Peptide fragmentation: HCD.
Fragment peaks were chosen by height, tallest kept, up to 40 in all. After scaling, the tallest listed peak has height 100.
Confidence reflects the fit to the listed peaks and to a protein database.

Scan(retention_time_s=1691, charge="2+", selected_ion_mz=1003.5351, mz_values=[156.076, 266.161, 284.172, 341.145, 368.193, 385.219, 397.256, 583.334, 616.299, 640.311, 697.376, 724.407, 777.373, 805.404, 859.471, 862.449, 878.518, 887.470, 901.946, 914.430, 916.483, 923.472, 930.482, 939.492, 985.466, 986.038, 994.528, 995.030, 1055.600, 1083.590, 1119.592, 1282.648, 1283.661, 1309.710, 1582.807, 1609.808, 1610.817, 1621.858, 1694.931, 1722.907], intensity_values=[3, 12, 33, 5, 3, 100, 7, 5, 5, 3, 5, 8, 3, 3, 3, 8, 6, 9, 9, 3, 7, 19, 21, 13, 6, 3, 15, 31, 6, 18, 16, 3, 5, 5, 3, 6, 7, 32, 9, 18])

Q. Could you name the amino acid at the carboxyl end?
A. K (lysine).

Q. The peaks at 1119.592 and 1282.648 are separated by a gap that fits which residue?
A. Gap: 163.056 | Match: tyrosine (Y) | Residue mass: 163.063

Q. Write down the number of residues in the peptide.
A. The peptide is 16 residues long.

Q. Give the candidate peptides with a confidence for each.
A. RLDPNKYPVPENWLHK
Reliability: 99%

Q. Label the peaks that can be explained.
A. 284.172: y2+ +HK | 397.256: y3+ +L | 583.334: y4+ +W | 697.376: y5+ +N | 923.472: y7+ +PE | 1119.592: y9+ +PV | 1282.648: y10+ +Y | 1621.858: y13+ +PNK | 385.219: b3+ +RLD | 724.407: b6+ +PNK | 887.470: b7+ +Y | 1083.590: b9+ +PV | 1609.808: b13+ | 805.404: b13++ | 1722.907: b14+ +L | 930.482: b15++ +H | 266.161: y2-H2O+ | 916.483: y15-H2O++ | 368.193: b3-NH3+ | 859.471: a7+ | 1055.600: a9+ | 994.528: precursor-H2O++ | 995.030: precursor-NH3++ | 341.145: int PEN | 640.311: int PENWL | 1610.817: b13+ isotope